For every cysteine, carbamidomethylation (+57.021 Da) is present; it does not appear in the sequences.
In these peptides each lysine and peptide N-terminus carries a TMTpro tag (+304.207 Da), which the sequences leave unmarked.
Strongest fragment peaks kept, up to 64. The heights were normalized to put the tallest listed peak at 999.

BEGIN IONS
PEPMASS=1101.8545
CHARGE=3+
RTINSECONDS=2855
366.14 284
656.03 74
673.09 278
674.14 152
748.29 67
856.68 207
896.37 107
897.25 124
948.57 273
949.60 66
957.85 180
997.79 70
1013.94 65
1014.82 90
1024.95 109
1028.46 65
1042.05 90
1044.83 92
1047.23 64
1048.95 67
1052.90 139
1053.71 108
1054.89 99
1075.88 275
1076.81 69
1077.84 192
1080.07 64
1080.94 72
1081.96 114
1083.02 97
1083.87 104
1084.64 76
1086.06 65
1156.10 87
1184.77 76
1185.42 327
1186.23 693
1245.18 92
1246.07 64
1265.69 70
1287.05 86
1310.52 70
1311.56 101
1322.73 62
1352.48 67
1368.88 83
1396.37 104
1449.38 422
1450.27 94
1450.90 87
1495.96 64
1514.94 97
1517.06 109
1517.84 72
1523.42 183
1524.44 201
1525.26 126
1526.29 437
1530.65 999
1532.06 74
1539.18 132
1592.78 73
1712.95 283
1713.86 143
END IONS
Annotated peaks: 896.37 y6; 1310.52 y9 +EER; 1592.78 y11 +S(+79.97)D; 957.85 y22(3+); 1311.56 b9; 856.68 b12(2+) +ERD; 997.79 b14(2+) +S(+79.97)D; 748.29 y11-H3PO4(2+); 948.57 b14-H3PO4(2+); 1077.84 b16-H3PO4(2+); 1052.90 b15-H2O(2+) or y7
Best match: EEATYGVWAERDS(+79.97)DEERPSFGGK
Probability correct: 80%
Alternatives: EEAT(+79.97)YGVWAERDSDEERPSFGGK, 5%
The doubt is over which residue is modified.
Protein match: Tuftelin-interacting protein 11 (Tfip11, Q9ERA6)
Taxon: Mus musculus
Neutral mass: 3302.542 Da

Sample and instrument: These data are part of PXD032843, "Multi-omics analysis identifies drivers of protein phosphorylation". This one is from Mus musculus. Recorded for this sample: strain: Collaborative Cross strains (mixed in multiplex); material: kidney; treatment: fasted 6 hours; extract: Fe-NTA phosphopeptide enrichment; multiplexed samples: male and female mice of 58 Collaborative Cross strains plus pooled reference. Digestion of the proteins employed Lys-C. The spectra were recorded with CID fragmentation. Expect fragment mass errors of up to 0.5 m/z.